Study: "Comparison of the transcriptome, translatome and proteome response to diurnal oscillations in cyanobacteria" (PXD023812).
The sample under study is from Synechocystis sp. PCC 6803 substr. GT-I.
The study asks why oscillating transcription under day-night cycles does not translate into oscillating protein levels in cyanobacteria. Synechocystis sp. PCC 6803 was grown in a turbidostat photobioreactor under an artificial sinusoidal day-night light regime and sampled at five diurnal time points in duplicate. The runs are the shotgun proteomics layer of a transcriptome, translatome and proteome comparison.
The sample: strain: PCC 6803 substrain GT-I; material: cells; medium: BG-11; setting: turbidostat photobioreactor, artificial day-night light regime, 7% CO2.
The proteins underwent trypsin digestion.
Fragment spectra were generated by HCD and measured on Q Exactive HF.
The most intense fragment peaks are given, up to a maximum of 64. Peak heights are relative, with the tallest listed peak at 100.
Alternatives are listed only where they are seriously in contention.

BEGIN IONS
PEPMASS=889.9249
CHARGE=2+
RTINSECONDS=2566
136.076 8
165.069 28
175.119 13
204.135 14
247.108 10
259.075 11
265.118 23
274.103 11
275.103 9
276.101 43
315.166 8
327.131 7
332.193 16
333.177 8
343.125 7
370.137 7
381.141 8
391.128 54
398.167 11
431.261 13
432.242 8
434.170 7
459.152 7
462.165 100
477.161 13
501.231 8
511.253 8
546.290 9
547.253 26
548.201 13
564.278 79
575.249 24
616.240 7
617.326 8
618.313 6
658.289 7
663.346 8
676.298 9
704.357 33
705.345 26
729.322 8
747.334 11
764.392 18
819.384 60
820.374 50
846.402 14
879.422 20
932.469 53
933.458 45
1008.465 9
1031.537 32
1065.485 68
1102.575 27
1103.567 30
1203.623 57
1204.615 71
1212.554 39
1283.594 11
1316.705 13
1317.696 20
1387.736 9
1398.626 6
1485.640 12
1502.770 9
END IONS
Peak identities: y2 204.135 | y3 332.193 | y4 431.261 | y5 546.290 | y6 617.326 | y7 704.357 | y8 819.384 | y9 932.469 | y10 1031.537 | y11 1102.575 | y12 1203.623 | y13 1316.705 | y14 1387.736 | y15 1502.770 | b2 276.101 | b3 391.128 | b4 462.165 | b5 575.249 | b6 676.298 | b7 747.334 | b8 846.402 | y3-NH3 315.166 | b2-NH3 259.075 | b3-CH4SO 327.131 | b4-CH4SO 398.167 | b5-CH4SO 511.253 | b6-H2O 658.289 | b7-H2O 729.322 | a4 434.170 | a5 547.253 | internal N[Deamidated]SA 274.103
Best candidate: M[Oxidation]QDAITAVIN[Deamidated]SADVQGK selected as M+1
Reliability: fairly confident, 90%
Modified residues: oxidation on M1 and deamidation on N10; Formula: C73H124N20O29S; Calculated monoisotopic mass: 1776.8564 Da; Share of listed intensity explained: 51%; Cleavages seen: 14 of 16